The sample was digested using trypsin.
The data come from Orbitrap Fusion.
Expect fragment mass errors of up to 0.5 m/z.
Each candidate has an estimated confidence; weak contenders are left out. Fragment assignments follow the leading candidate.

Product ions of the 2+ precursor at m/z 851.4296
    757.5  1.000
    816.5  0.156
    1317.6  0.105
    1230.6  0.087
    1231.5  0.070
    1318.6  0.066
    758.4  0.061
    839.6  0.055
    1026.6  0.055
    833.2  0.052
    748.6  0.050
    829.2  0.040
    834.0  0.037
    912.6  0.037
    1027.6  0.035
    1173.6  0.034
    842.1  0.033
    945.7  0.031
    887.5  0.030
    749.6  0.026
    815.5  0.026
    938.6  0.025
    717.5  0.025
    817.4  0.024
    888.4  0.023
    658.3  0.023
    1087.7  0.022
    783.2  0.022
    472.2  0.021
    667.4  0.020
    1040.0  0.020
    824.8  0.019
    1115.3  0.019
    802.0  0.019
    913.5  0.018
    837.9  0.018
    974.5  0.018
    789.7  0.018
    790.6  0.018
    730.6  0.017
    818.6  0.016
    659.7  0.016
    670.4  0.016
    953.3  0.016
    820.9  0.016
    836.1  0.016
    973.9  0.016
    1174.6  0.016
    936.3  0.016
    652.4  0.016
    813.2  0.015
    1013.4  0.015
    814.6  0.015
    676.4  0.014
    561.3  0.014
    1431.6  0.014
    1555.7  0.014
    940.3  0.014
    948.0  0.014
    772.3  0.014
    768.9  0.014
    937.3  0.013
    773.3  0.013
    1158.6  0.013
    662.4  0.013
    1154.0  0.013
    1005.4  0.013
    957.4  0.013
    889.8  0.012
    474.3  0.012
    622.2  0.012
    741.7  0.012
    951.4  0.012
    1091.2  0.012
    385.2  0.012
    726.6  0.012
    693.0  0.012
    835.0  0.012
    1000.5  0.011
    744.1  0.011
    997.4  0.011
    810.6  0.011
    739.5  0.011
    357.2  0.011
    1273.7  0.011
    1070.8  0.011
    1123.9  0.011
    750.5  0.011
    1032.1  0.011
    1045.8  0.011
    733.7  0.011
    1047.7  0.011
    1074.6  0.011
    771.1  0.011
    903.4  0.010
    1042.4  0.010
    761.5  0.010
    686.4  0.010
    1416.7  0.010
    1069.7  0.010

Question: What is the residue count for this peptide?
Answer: The peptide is 16 residues long.

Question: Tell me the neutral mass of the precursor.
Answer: With 1.00728 as the proton mass, (m/z − 1.00728) × 2 = 1700.845 Da.

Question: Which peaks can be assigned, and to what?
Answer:
| m/z | ion |
|---|---|
| 472.2 | b5 |
| 658.3 | b7-H2O |
| 748.6 | y14-H2O^2 |
| 757.5 | y14^2 |
| 912.6 | y8 |
| 913.5 | y8 isotope |
| 1026.6 | y9 |
| 1027.6 | y9 isotope |
| 1173.6 | y10 |
| 1174.6 | y10 isotope |
| 1230.6 | y11 |
| 1231.5 | y11 isotope |
| 1317.6 | y12 |
| 1318.6 | y12 isotope |

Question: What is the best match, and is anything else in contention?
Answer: GMPVSGFNYSTSTLLK (almost certain)

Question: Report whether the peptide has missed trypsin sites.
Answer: Missed cleavages: none.

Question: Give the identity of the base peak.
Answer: At m/z 757.5: y14^2, corresponding to the last 14 residues (PVSGFNYSTSTLLK), charge 2+.

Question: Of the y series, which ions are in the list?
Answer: y8, y9, y10, y11, y12 and y14.